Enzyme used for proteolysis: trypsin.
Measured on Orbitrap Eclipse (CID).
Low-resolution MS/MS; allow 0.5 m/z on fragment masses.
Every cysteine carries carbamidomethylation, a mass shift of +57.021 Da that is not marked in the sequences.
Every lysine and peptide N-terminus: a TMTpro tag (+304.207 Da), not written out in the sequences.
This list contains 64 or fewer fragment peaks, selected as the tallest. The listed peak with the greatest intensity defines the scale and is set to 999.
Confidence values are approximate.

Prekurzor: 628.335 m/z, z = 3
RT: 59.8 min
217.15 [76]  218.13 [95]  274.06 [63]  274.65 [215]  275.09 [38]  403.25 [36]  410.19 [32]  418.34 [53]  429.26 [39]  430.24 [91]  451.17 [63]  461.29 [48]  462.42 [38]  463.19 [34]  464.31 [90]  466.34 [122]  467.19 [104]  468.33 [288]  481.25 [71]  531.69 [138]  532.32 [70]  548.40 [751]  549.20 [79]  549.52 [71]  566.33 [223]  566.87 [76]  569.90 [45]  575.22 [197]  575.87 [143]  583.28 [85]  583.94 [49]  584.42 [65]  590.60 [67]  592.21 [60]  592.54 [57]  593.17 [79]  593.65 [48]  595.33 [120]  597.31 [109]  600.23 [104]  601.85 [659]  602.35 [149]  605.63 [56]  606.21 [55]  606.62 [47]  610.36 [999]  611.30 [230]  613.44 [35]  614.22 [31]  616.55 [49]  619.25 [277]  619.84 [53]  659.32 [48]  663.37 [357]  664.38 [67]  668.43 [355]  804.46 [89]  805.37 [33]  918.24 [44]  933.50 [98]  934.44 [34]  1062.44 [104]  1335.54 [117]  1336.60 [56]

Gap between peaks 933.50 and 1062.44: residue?
The match is glutamate (E): gap 128.94, residue mass 129.04.

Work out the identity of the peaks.
b9++ 610.36
y2 548.40
b9-H2O++ 601.85
y3 663.37
b10++ 668.43
b8-H2O++ 566.33
y2++ 274.65
b8++ 575.22
b10 1335.54
b7 1062.44
b6 933.50
b5 804.46
y3 iso1 664.38
y1 451.17
b10 iso1 1336.60
b1 418.34
b10-H2O++ 659.32
b6 iso1 934.44
b5 iso1 805.37

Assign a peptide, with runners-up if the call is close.
#1 IGDDVEESADPK, probability 0.99